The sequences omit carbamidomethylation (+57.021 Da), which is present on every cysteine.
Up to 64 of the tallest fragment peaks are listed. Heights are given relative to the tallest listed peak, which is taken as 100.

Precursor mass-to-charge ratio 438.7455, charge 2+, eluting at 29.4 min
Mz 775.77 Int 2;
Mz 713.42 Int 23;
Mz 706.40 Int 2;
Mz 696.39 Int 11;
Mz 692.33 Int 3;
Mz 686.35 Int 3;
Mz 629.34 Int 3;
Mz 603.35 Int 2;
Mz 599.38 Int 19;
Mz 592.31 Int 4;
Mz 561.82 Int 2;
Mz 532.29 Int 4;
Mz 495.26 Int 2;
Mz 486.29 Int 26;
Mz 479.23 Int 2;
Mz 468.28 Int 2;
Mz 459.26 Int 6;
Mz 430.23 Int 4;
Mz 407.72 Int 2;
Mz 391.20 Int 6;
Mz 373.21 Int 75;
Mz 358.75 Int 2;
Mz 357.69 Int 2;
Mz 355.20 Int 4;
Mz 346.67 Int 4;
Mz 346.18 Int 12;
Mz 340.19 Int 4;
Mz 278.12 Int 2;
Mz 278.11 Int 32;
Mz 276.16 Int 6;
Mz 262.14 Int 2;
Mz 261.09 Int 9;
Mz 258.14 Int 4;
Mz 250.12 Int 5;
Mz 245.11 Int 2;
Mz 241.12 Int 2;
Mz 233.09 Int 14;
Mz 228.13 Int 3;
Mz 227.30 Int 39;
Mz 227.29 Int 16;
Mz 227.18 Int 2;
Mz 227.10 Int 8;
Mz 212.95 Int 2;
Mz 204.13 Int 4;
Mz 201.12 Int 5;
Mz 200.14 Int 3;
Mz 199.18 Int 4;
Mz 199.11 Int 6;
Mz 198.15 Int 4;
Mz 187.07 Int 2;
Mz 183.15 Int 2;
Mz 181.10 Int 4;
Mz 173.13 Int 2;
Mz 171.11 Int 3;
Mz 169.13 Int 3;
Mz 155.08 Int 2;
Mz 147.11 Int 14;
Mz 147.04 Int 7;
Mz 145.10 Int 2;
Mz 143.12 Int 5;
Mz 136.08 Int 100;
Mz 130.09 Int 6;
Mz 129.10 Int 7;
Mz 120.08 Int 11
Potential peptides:
1. YNLLPEK [0.50]
2. YNILPEK [0.50]
Mass alone cannot separate the I and L versions.
Measured neutral mass: 875.476 Da
Peak labels (best match):
| m/z | ion |
|---|---|
| 129.10 | y1-H2O |
| 130.09 | y1-NH3 |
| 136.08 | imm Y |
| 147.11 | y1 |
| 199.11 | int. PE-CO |
| 199.18 | int. LL-CO |
| 200.14 | int. NL-CO |
| 227.10 | int. PE |
| 227.18 | int. LL |
| 228.13 | int. NL |
| 250.12 | a2 |
| 258.14 | y2-H2O |
| 261.09 | b2-NH3 |
| 276.16 | y2 |
| 278.11 | b2 |
| 340.19 | int. LPE |
| 355.20 | y3-H2O |
| 373.21 | y3 |
| 391.20 | b3 |
| 430.23 | prec-NH3^2 |
| 468.28 | y4-H2O |
| 486.29 | y4 |
| 599.38 | y5 |
| 696.39 | y6-NH3 |
| 713.42 | y6 |

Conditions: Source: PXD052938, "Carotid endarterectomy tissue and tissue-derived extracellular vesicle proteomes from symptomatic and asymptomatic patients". The sample was taken from Homo sapiens. Digestion protease: trypsin. The fragmentation method was HCD, and the measurements were made on Orbitrap Exploris 480.